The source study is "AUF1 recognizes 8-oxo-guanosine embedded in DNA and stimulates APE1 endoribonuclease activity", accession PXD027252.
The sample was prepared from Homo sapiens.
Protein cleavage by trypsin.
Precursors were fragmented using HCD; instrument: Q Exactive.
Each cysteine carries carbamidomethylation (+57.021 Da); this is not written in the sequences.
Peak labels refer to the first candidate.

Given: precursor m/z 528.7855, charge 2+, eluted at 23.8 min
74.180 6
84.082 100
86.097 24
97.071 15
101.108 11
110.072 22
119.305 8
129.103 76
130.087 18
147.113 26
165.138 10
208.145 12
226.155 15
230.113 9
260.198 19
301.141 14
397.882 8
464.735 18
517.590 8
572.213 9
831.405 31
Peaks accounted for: y1 = 147.113; y2 = 260.198; y7 = 831.405; y8²⁺ = 464.735; b2 = 226.155; y1-H2O = 129.103; y1-NH3 = 130.087; b2-H2O = 208.145; a1 = 101.108; immonium K-NH3 = 84.082; immonium L/I = 86.097
Candidate sequences:
1. KPPTDEELK (very high, 99%)
Molecular formula: C46H77N11O17; Calculated monoisotopic mass: 1055.5499 Da; Mass error: +6.2 ppm; Backbone bonds with an ion: 4 of 8; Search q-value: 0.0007; Source protein: Protein DEK (DEK, P35659); Residues: 318-326; Residues the ladder does not order: P3-E7